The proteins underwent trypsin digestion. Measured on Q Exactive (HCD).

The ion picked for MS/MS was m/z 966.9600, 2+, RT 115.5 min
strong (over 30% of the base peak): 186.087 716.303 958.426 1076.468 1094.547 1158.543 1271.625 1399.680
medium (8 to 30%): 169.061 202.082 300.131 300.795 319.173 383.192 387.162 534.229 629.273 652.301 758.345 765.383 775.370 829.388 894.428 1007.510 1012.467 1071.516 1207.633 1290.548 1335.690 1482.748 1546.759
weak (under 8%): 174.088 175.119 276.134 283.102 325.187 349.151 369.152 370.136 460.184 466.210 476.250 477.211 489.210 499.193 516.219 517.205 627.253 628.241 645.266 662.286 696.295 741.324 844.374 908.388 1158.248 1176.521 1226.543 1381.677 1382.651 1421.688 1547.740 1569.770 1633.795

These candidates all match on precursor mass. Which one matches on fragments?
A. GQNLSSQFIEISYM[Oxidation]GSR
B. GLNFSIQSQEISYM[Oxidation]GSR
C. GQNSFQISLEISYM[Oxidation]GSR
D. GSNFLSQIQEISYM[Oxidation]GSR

Best fit: C
b and y ions matched in the spectrum: 11 for A, 7 for B, 19 for C and 7 for D.

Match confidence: 99%
What each peak is:
- y1+ +R, 175.12
- y3+ +GS, 319.17
- y4+ +M[Oxidation], 466.21
- y5+ +Y, 629.27
- y6+ +S, 716.30
- y7+ +I, 829.39
- y8+ +E, 958.43
- y9+ +L, 1071.52
- y10+ +S, 1158.54
- y11+ +I, 1271.63
- y12+ +Q, 1399.68
- y13+ +F, 1546.76
- y14+ +S, 1633.80
- b2+ +GQ, 186.09
- b3+ +N, 300.13
- b4+ +S, 387.16
- b5+ +F, 534.23
- b6+ +Q, 662.29
- b7+ +I, 775.37
- y6-CH4SO+, 652.30
- y7-CH4SO+, 765.38
- y8-CH4SO+, 894.43
- y9-CH4SO+, 1007.51
- y10-CH4SO+, 1094.55
- y11-CH4SO+, 1207.63
- y12-CH4SO+, 1335.69
- y12-H2O+, 1381.68
- y12-NH3+, 1382.65
- y13-CH4SO+, 1482.75
- b2-NH3+, 169.06
- b3-NH3+, 283.10
- b4-H2O+, 369.15
- b4-NH3+, 370.14
- b5-H2O+, 516.22
- b5-NH3+, 517.21
- b6-NH3+, 645.27
- b7-NH3+, 758.35
- internal NS-CO, 174.09
- internal NS, 202.08
- internal FQ, 276.13
- internal NSF, 349.15
- internal SFQI, 476.25
- internal QNSF, 477.21